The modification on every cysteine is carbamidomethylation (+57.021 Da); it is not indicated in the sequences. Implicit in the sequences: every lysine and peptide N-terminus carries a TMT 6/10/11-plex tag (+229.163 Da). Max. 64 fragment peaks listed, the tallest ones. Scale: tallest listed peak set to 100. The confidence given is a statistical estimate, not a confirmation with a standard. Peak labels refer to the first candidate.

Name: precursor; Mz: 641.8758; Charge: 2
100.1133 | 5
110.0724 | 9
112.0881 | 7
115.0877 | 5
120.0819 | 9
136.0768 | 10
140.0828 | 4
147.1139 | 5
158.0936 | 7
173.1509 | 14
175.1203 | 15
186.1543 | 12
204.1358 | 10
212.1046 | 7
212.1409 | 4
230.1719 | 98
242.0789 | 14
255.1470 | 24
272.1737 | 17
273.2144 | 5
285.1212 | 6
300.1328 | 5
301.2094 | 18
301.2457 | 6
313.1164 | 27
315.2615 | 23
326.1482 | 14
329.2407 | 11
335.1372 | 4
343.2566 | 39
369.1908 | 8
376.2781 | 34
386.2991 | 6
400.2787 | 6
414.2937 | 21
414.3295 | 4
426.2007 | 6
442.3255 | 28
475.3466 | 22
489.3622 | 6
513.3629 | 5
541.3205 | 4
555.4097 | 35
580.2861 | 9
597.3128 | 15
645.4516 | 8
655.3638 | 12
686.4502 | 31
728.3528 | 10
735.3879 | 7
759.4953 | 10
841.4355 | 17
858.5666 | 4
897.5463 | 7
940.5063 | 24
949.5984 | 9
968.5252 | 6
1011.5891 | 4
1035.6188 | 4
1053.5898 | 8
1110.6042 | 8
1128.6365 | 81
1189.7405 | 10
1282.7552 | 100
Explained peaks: 175.1203 -> y1+ +R; 272.1737 -> y2+ +P; 597.3128 -> y5+ +PNN; 728.3528 -> y6+ +M; 841.4355 -> y7+ +L; 940.5063 -> y8+ +V; 343.2566 -> b1+ +L; 442.3255 -> b2+ +V; 555.4097 -> b3+ +L; 686.4502 -> b4+ +M; 897.5463 -> b6+ +PN; 1011.5891 -> b7+ +N; 158.0936 -> y1-NH3+; 255.1470 -> y2-NH3+; 369.1908 -> y3-NH3+; 580.2861 -> y5-NH3+; 315.2615 -> a1+; 414.3295 -> a2+; 1282.7552 -> p+; 326.1482 -> internal PNN; 112.0881 -> immonium R-NH3; 230.1719 -> cleaved tag
Candidates:
#1 LVLMPNNPR (0.99)
Molecular formula: C54[13C]4H100N15[15N]O14S; Share of listed intensity explained: 53%; Species: Cupriavidus necator; Termini: one end was not made by the enzyme; Residues whose order the peaks leave open: P5-N6

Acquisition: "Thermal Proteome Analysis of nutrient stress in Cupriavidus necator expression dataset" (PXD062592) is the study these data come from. Species: Cupriavidus necator H16. Recorded for this sample: strain: H16; material: cells. The peptides result from digestion with trypsin. The instrument was Q Exactive. Fragment m/z values are singly charged equivalents where a charge could be assigned, and as recorded otherwise.